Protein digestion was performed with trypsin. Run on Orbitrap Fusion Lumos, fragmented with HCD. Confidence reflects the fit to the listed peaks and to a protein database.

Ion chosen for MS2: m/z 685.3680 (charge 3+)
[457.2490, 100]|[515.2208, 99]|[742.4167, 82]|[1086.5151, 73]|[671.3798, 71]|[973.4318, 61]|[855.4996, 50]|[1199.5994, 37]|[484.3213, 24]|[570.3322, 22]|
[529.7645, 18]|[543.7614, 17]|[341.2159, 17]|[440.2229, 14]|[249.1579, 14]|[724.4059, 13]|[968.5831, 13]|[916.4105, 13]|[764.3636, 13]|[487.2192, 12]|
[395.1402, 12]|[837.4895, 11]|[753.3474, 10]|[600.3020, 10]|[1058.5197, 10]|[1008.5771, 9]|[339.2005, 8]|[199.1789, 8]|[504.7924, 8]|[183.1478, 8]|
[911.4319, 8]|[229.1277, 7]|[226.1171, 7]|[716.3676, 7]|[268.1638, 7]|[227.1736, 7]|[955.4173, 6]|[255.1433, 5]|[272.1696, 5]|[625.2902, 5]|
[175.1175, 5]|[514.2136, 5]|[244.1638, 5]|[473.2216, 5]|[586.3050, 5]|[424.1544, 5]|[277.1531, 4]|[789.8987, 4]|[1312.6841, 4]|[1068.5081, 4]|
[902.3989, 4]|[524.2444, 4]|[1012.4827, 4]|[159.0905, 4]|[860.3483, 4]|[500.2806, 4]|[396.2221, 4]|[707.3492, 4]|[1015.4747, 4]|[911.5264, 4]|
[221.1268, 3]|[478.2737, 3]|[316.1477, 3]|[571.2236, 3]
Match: LADSHTQYGILLATLPQGR (prob. 0.99)
Elemental formula: C91H148N26O28
Theoretical neutral mass: 2053.0956 Da
Precursor error: -6.6 ppm
Matched intensity: 68%
Bond coverage: 12 of 18
Order not shown by the fragments: L1-H5, P16-G18
Interpreted peaks: y1 = 175.1175 | y4 = 457.2490 | y4^2 = 229.1277 | y5 = 570.3322 | y6 = 671.3798 | y7 = 742.4167 | y8 = 855.4996 | y9 = 968.5831 | b5 = 524.2444 | b6 = 625.2902 | b7 = 753.3474 | b8 = 916.4105 | b9 = 973.4318 | b9^2 = 487.2192 | b10 = 1086.5151 | b10^2 = 543.7614 | b11 = 1199.5994 | b11^2 = 600.3020 | b12 = 1312.6841 | y4-17 = 440.2229 | y5-17^2 = 277.1531 | y7-18 = 724.4059 | y8-18 = 837.4895 | b9-18 = 955.4173 | b10-18 = 1068.5081 | a10 = 1058.5197 | internal-IL-28 = 199.1789 | internal-PQ = 226.1171 | internal-IL = 227.1736 | internal-LPQ = 339.2005 | internal-LPQG = 396.2221